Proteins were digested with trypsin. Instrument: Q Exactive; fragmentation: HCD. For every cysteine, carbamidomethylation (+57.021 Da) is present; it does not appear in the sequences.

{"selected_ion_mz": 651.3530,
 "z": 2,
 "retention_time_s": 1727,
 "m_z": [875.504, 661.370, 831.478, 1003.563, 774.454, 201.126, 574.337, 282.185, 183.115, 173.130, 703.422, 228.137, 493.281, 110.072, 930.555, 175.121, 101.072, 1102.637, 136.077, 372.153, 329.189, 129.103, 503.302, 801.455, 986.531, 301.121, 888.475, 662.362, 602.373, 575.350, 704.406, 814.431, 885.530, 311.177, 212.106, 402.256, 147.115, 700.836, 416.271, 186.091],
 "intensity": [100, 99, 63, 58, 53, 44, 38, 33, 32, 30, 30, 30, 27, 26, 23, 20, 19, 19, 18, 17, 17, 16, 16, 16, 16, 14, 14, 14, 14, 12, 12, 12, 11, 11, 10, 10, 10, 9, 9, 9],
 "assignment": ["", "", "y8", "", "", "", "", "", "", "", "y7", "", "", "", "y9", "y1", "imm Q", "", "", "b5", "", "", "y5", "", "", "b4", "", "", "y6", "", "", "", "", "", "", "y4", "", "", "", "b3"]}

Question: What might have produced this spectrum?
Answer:
#1 GGADAVQTVTGGLR	confident, 99%

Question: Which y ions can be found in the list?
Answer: y1, y4, y5, y6, y7, y8 and y9.